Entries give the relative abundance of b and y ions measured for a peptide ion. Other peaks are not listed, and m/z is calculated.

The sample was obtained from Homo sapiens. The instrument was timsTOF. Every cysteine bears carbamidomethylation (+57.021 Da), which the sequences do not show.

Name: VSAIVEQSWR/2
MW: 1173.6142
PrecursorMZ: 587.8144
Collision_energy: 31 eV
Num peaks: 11
258.145 26 b3+
371.229 15 b4+
448.230 15 y3+
470.297 20 b5+
576.289 35 y4+
705.331 15 y5+
804.400 100 y6+
917.484 62 y7+
988.521 28 y8+
1000.510 19 b9+
1075.553 16 y9+

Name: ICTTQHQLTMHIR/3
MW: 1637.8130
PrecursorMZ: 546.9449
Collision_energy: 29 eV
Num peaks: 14
288.203 70 y2+
425.262 65 y3+
518.279 52 y8++
542.266 43 b9++
556.302 19 y4+
657.350 49 y5+
683.356 85 y11++
741.335 38 b6+
763.372 100 y12++
770.434 49 y6+
869.393 15 b7+
898.493 73 y7+
1035.552 41 y8+
1264.658 20 y10+

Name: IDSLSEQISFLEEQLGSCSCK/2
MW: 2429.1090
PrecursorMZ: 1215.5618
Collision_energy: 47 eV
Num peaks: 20
307.143 33 y2+
316.150 33 b3+
394.175 100 y3+
516.266 42 b5+
554.206 12 y4+
641.238 18 y5+
645.309 17 b6+
698.260 45 y6+
773.368 16 b7+
811.344 38 y7+
886.452 46 b8+
939.402 23 y8+
973.484 40 b9+
1068.445 62 y9+
1197.487 21 y10+
1233.636 17 b11+
1310.572 32 y11+
1362.679 23 b12+
1544.672 25 y13+
1657.756 19 y14+

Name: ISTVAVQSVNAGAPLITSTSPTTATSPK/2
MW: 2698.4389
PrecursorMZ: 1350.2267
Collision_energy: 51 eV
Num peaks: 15
432.245 48 y4+
699.404 33 b7+
786.436 25 b8+
802.430 49 y8+
889.463 39 y9+
990.510 61 y10+
999.547 100 b10+
1070.584 36 b11+
1127.605 23 b12+
1178.590 48 y12+
1198.643 54 b13+
1291.674 49 y13+
1408.779 68 b15+
1501.811 42 y15+
1629.869 28 y17+

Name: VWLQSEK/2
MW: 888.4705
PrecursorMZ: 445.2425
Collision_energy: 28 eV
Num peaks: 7
276.155 23 y2+
286.155 22 b2+
363.187 52 y3+
399.239 27 b3+
491.246 19 y4+
604.330 100 y5+
790.409 27 y6+

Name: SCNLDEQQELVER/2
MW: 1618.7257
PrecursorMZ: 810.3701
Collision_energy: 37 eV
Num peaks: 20
248.070 41 b2+
304.162 40 y2+
362.113 37 b3+
403.230 67 y3+
475.197 24 b4+
516.314 15 y4+
590.224 43 b5+
645.357 75 y5+
719.266 37 b6+
773.415 100 y6+
847.325 34 b7+
901.474 60 y7+
975.384 20 b8+
1030.516 31 y8+
1104.426 37 b9+
1145.543 66 y9+
1217.510 26 b10+
1258.627 33 y10+
1316.579 22 b11+
1372.670 45 y11+

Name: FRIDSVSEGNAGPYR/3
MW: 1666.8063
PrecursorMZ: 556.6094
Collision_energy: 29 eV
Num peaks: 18
310.164 28 b5++
338.182 18 y2+
403.214 36 b7++
435.235 43 y3+
492.257 45 y4+
532.288 23 b4+
563.294 21 y5+
588.786 35 b11++
619.320 16 b5+
677.337 68 y6+
718.388 100 b6+
734.358 10 y7+
805.420 18 b7+
863.401 24 y8+
934.463 15 b8+
950.433 22 y9+
991.484 10 b9+
1105.527 16 b10+

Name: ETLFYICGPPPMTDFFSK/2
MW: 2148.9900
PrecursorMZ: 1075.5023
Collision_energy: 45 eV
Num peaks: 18
344.182 62 b3+
491.250 70 b4+
528.282 100 y4+
654.313 36 b5+
744.356 48 y6+
767.397 29 b6+
927.428 27 b7+
972.450 44 y8+
984.450 46 b8+
1069.502 40 y9+
1081.502 19 b9+
1166.555 69 y10+
1223.577 21 y11+
1383.607 20 y12+
1496.691 30 y13+
1507.696 20 b13+
1622.723 20 b14+
1659.755 24 y14+

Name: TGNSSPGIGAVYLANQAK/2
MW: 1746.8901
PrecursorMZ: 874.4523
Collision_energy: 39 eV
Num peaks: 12
447.183 94 b5+
644.373 43 y6+
714.342 100 b8+
771.363 67 b9+
807.436 69 y7+
842.400 60 b10+
906.504 46 y8+
941.469 50 b11+
977.541 55 y9+
1034.563 86 y10+
1104.532 66 b12+
1301.721 31 y13+

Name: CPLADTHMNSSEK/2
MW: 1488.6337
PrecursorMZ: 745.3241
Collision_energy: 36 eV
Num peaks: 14
371.175 96 b3+
442.212 84 b4+
557.239 100 b5+
564.262 47 y5+
658.286 30 b6+
695.303 84 y6+
795.345 47 b7+
832.362 52 y7+
926.386 49 b8+
933.409 32 y8+
1048.436 43 y9+
1119.474 31 y10+
1232.558 55 y11+
1343.536 48 b12+

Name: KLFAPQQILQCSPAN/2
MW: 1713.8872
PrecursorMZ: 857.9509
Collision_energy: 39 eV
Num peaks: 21
204.098 4 y2+
301.151 100 y3+
388.183 26 y4+
389.255 13 b3+
460.292 40 b4+
548.213 25 y5+
557.345 6 b5+
676.272 40 y6+
685.403 12 b6+
789.356 33 y7+
813.462 17 b7+
902.440 4 y8+
926.546 18 b8+
1030.499 5 y9+
1039.630 22 b9+
1167.688 6 b10+
1255.610 14 y11+
1326.647 15 y12+
1327.719 4 b11+
1414.751 22 b12+
1473.715 7 y13+

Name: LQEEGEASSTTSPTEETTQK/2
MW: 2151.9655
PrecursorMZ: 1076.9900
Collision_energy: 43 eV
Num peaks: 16
477.267 74 y4+
500.235 63 b4+
606.309 39 y5+
686.299 58 b6+
735.352 94 y6+
757.336 69 b7+
844.368 25 b8+
931.400 100 b9+
933.452 48 y8+
1020.484 97 y9+
1133.496 24 b11+
1222.580 34 y11+
1309.612 32 y12+
1396.644 34 y13+
1467.681 28 y14+
1676.713 24 b16+

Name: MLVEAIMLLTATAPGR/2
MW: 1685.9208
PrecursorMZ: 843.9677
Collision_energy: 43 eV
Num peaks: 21
245.132 55 b2+
329.193 39 y3+
344.200 25 b3+
400.230 29 y4+
473.243 13 b4+
501.278 74 y5+
544.280 50 b5+
572.315 47 y6+
657.364 62 b6+
673.363 41 y7+
786.447 100 y8+
788.404 30 b7+
899.531 53 y9+
901.489 26 b8+
1014.573 23 b9+
1030.571 50 y10+
1115.620 16 b10+
1143.655 42 y11+
1214.693 19 y12+
1343.735 30 y13+
1442.804 13 y14+

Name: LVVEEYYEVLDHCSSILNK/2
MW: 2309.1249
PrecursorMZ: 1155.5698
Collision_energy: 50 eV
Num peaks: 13
374.240 85 y3+
570.313 33 b5+
661.388 71 y6+
733.377 39 b6+
896.440 35 b7+
958.477 38 y8+
1025.483 32 b8+
1073.504 100 y9+
1186.589 20 y10+
1285.657 45 y11+
1414.699 25 y12+
1489.721 28 b12+
1649.752 30 b13+